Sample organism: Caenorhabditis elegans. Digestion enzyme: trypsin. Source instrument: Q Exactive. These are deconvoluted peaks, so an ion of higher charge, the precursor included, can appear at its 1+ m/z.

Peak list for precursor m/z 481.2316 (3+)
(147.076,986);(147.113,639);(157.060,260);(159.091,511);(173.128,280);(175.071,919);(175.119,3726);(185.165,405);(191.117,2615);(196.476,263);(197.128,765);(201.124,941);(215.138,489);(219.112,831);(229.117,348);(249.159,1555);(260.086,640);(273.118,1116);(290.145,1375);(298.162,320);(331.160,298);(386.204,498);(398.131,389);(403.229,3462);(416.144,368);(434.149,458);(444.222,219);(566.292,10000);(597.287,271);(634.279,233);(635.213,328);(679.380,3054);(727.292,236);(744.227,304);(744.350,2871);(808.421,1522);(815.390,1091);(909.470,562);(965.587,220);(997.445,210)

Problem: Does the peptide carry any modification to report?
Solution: Nope.

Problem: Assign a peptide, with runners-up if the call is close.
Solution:
#1 SSSGDVTEIYIDR, secure, 99%

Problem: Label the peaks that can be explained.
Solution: {"a(2)": 147.08, "b(2)-H2O": 157.06, "int. VT-CO": 173.13, "b(2)": 175.07, "y(1)": 175.12, "int. VT": 201.12, "int. ID": 229.12, "int. SGD": 260.09, "y(2)-NH3": 273.12, "y(2)": 290.15, "y(3)-NH3": 386.20, "y(3)": 403.23, "b(5)-H2O": 416.14, "b(5)": 434.15, "y(4)": 566.29, "y(5)": 679.38, "y(6)": 808.42, "y(7)": 909.47}